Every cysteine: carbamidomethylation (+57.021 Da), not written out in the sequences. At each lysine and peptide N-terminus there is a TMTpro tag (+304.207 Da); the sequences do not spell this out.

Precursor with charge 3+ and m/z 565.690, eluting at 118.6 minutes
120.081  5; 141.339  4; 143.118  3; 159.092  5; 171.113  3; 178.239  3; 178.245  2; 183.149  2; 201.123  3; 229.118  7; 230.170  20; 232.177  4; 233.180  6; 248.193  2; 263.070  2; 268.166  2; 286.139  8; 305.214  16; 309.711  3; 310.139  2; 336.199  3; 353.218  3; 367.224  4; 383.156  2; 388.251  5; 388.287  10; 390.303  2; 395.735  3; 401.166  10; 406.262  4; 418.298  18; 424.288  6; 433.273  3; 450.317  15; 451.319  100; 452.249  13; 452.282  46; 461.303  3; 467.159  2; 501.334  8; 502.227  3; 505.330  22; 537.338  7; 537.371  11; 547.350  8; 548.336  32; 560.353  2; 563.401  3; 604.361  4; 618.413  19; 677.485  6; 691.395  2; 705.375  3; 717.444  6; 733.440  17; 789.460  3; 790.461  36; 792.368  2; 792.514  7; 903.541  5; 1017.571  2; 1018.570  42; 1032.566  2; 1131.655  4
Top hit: TVIDGLDLLK, 99%
Modified residues: only the fixed ones
Calculated mass: 1694.0475 Da
Protein match: Nonsense-mediated mRNA decay factor SMG5 (SMG5, Q9UPR3)
Organism: Homo sapiens
Precursor neutral mass: 1694.048 Da
Peak annotations:
120.081  5 ?; 141.339  4 ?; 143.118  3 internal GL-28; 159.092  5 ?; 171.113  3 internal GL; 178.239  3 ?; 178.245  2 ?; 183.149  2 ?; 201.123  3 internal ID-28; 229.118  7 internal ID; 230.170  20 ?; 232.177  4 ?; 233.180  6 ?; 248.193  2 ?; 263.070  2 ?; 268.166  2 ?; 286.139  8 internal IDG; 305.214  16 tag ion; 309.711  3 ?; 310.139  2 ?; 336.199  3 ?; 353.218  3 ?; 367.224  4 ?; 383.156  2 ?; 388.251  5 y(4)-17^2; 388.287  10 ?; 390.303  2 ?; 395.735  3 ?; 401.166  10 internal DGLD; 406.262  4 b(1); 418.298  18 ?; 424.288  6 ?; 433.273  3 ?; 450.317  15 ?; 451.319  100 y(1); 452.249  13 ?; 452.282  46 ?; 461.303  3 ?; 467.159  2 ?; 501.334  8 ?; 502.227  3 ?; 505.330  22 b(2); 537.338  7 ?; 537.371  11 ?; 547.350  8 ?; 548.336  32 ?; 560.353  2 ?; 563.401  3 ?; 604.361  4 ?; 618.413  19 b(3); 677.485  6 y(3); 691.395  2 ?; 705.375  3 ?; 717.444  6 ?; 733.440  17 b(4); 789.460  3 ?; 790.461  36 b(5); 792.368  2 ?; 792.514  7 y(4); 903.541  5 b(6); 1017.571  2 ?; 1018.570  42 b(7); 1032.566  2 ?; 1131.655  4 b(8)

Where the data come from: The sample was prepared from Homo sapiens. Conditions of this sample: strain: GSC456; material: glioblastoma stem cells; health: glioblastoma; fraction: 04. Cleaved with trypsin. Instrument: Orbitrap Fusion Lumos; fragmentation: HCD.